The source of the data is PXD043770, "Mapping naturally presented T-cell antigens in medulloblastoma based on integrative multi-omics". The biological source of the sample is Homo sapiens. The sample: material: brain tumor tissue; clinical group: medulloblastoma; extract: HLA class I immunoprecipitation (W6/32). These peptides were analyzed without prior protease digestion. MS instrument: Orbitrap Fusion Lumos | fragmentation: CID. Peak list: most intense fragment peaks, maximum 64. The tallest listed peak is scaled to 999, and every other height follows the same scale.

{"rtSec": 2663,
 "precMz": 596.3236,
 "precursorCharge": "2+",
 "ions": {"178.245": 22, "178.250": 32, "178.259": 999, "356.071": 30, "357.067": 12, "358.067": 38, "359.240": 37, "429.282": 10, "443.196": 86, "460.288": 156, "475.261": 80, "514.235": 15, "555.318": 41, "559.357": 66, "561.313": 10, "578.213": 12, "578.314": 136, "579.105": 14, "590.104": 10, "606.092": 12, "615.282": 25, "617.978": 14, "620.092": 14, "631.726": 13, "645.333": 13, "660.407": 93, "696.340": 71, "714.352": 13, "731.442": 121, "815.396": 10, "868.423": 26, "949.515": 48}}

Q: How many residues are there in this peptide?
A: 11 amino acid residues.

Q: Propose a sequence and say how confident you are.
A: EIAM(ox)ATVTALR
Match probability: 99%

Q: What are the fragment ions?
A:
mz,ion
359.24,y3
443.20,b4-H2O
460.29,y4
475.26,y9^2
514.24,b5-H2O
559.36,y5
615.28,b6-H2O
660.41,y6
714.35,b7-H2O
731.44,y7
815.40,b8-H2O
949.52,y9